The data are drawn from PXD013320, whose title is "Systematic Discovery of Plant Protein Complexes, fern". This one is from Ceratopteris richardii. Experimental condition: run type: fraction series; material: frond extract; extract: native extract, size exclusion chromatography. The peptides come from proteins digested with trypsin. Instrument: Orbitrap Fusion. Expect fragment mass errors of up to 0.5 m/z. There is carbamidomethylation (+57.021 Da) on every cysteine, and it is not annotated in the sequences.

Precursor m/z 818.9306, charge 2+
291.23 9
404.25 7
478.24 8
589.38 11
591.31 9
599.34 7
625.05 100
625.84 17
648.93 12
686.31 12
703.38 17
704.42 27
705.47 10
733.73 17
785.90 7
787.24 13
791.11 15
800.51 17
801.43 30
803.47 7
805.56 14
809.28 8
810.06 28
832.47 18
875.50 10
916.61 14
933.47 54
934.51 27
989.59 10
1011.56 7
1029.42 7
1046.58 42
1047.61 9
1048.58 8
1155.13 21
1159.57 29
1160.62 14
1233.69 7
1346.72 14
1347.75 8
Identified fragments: 291.23 [y3+ +GSK] | 404.25 [y4+ +I] | 589.38 [y6+ +GQ] | 703.38 [y7+ +N] | 832.47 [y8+ +E] | 933.47 [y9+ +T] | 1046.58 [y10+ +I] | 1159.57 [y11+ +L] | 478.24 [b5+] | 591.31 [b6+ +L] | 704.42 [b7+ +I] | 805.56 [b8+ +T] | 1048.58 [b10+ +EN] | 1233.69 [b12+ +GQ] | 1346.72 [b13+ +I] | 1029.42 [y10-NH3+] | 686.31 [b7-H2O+ or y7-NH3+] | 810.06 [prec-H2O++] | 705.47 [b7+ iso1] | 1047.61 [y10+ iso1] | 1160.62 [y11+ iso1] | 1347.75 [b13+ iso1]
Potential peptides:
- GFSSVLITENGQIGSK: very strong
Backbone bonds with an ion: 8 of 15
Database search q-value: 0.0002
Taxon: Ceratopteris richardii
Measured neutral mass: 1635.847 Da